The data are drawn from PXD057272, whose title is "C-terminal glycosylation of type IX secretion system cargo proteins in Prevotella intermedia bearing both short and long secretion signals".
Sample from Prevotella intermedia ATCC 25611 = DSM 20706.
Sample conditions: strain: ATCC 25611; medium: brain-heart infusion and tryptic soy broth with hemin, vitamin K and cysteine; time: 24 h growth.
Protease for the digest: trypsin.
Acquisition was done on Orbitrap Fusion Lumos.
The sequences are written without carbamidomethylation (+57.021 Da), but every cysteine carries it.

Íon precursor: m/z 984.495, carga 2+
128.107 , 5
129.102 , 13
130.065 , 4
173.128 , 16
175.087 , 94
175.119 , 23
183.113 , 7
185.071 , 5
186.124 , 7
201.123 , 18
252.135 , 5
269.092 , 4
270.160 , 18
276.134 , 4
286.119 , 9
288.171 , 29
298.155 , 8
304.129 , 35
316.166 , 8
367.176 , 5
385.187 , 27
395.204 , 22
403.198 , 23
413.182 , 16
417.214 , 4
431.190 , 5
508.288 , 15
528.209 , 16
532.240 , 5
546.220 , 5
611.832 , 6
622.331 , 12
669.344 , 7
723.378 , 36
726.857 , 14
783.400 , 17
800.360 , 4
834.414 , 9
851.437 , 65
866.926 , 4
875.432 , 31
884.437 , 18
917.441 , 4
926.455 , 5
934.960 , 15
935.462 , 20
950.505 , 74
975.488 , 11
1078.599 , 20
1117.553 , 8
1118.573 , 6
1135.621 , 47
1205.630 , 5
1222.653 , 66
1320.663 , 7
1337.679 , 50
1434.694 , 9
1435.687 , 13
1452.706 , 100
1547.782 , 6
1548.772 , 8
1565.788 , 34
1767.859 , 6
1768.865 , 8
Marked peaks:
173.128: a2+
175.119: y1+
183.113: b2-H2O+
186.124: int. GK
201.123: b2+
276.134: int. TW[Oxidation]-CO
286.119: int. TW[Oxidation]-H2O
288.171: int. W[Oxidation]I-CO
304.129: int. TW[Oxidation]
316.166: int. W[Oxidation]I
385.187: b3-H2O+
395.204: y3+
403.198: b3+
417.214: int. TW[Oxidation]I
431.190: int. W[Oxidation]ID
508.288: y4+
532.240: int. TW[Oxidation]ID
546.220: int. W[Oxidation]IDD
611.832: y11++
622.331: y5+
669.344: y12++
723.378: y6+
726.857: y13++
783.400: y14++
834.414: y7-NH3+
851.437: y7+
875.432: y15-H2O++
884.437: y15++
926.455: y16-NH3++
934.960: y16++
935.462: y16++ M+1
950.505: y8+
975.488: precursor-H2O++
1078.599: y9+
1117.553: b10+
1135.621: y10+
1205.630: y11-NH3+
1222.653: y11+
1320.663: y12-NH3+
1337.679: y12+
1434.694: y13-H2O+
1435.687: y13-NH3+
1452.706: y13+
1547.782: y14-H2O+
1548.772: y14-NH3+
1565.788: y14+
1767.859: y15+
1768.865: y15+ M+1
ID: VTW[Oxidation]IDDSGKVQTNLGYR
Posterior probability: 90%
Molecular formula: C86H134N24O29 | Matched intensity: 82% | Neutral mass: 1966.975 Da